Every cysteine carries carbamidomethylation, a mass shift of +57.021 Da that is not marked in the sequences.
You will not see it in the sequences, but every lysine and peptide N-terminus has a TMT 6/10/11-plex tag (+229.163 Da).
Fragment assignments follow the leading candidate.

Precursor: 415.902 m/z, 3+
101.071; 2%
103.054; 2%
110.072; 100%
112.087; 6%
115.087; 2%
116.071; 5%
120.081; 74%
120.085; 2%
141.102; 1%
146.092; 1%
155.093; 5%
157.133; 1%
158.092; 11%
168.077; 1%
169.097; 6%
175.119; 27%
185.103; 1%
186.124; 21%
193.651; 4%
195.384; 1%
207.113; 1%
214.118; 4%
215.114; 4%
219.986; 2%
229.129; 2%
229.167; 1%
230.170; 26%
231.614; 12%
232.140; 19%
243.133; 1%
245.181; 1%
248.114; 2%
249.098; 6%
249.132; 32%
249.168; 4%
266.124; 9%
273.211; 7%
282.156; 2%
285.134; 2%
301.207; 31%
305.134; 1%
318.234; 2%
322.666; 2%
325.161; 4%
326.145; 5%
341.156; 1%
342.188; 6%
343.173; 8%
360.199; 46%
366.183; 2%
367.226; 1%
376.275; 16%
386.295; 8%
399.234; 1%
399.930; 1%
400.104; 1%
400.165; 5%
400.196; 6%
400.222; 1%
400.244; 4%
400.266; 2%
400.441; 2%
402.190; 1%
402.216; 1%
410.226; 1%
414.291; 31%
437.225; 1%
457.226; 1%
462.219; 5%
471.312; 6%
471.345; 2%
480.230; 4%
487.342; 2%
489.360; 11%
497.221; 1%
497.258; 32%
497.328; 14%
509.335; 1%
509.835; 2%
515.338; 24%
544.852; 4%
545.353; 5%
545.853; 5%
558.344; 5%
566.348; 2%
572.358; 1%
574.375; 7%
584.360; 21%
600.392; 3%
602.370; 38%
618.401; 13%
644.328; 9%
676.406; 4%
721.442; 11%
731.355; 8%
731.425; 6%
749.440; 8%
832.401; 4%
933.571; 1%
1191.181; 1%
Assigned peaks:
175.119	y1
232.140	y2
360.199	y3
497.258	y4
249.132	y4^2+
644.328	y5
322.666	y5^2+
731.355	y6
366.183	y6^2+
832.401	y7
301.207	b1
414.291	b2
515.338	b3
602.370	b4
749.440	b5
158.092	y1-17
215.114	y2-17
342.188	y3-18
343.173	y3-17
480.230	y4-17
497.328	b3-18
584.360	b4-18
731.425	b5-18
273.211	a1
386.295	a2
487.342	a3
574.375	a4
721.442	a5
410.226	precursor-17^3+
266.124	internal HQ
285.134	internal FH
101.071	immonium Q
110.072	immonium H
112.087	immonium R-17
120.081	immonium F
230.170	whole tag
Best candidate: AITSFHQGR (prob. 99%)
Mods: only the fixed ones; Formula: C52[13C]4H89N16[15N]O15; Matched intensity: 74%; Bonds covered: 8 of 8; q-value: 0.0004

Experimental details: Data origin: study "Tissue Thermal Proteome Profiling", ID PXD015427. The sample is from Rattus norvegicus. The digest was prepared with trypsin. Acquired on Q Exactive with HCD.